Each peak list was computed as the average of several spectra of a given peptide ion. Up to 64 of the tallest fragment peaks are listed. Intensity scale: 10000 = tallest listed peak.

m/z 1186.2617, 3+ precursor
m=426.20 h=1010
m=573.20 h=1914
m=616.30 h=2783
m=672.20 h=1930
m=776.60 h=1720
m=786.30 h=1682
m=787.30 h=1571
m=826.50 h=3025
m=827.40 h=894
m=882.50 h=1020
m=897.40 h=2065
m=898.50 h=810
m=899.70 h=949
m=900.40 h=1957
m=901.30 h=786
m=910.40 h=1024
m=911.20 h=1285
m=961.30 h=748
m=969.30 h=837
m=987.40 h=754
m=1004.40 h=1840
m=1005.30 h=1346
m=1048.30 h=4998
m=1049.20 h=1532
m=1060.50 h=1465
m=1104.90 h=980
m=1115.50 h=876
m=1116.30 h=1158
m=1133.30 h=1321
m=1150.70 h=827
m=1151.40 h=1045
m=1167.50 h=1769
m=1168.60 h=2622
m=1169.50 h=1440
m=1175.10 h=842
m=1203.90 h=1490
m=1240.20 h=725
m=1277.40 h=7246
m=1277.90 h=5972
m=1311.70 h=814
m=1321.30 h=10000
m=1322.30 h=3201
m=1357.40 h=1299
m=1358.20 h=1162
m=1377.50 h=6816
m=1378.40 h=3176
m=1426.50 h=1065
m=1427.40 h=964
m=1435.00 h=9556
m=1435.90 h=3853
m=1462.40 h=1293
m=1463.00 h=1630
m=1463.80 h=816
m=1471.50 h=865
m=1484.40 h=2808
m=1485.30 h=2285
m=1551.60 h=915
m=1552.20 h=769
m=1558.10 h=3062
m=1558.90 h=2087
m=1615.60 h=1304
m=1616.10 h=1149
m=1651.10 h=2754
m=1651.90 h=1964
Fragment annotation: y5 = 616.30; y7 +PI = 826.50; y8 +A = 897.40; y9 +Y = 1060.50; y14 = 1551.60; y14^2 = 776.60; y17^2 +GPN = 910.40; y18^2 +T = 961.30; y20^2 +SS = 1048.30; y21^2 +I = 1104.90; y23^2 +PT = 1203.90; y24^2 +F = 1277.40; y26^2 +LS = 1377.50; y27^2 +D = 1435.00; y28^2 +V = 1484.40; y29^2 +F = 1558.10; y30^2 +D = 1615.60; y31^2 +A = 1651.10; b10 = 1151.40; b28^2 = 1471.50; y25-H2O^2 = 1311.70; b4-NH3 = 426.20; b5-NH3 = 573.20; b6-NH3 = 672.20; b7-H2O = 786.30; b8-NH3 = 900.40; b9-NH3 = 987.40; b24-H2O^2 = 1240.20; b9 or y19^2 = 1004.40; y7 iso1 = 827.40; y8 iso1 = 898.50; b8-NH3 iso1 = 901.30
Top candidate: QQADFVDLSFPTISSTGPNGAIIHYAPIPETNR - 99%
Chemical formula: C159H242N42O51
Calculated monoisotopic mass: 3555.7634 Da
Share of listed intensity explained: 54%
From protein: Xaa-Pro aminopeptidase 1 (Xpnpep1, O54975)
Residues the ladder does not order: L8-S9, P11-T12, G17-N19, G20-H24, P27-I28, P29-R33

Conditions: This one is from Rattus norvegicus. Fragmentation = CID. The fragment scans are low resolution (about ±0.5 m/z).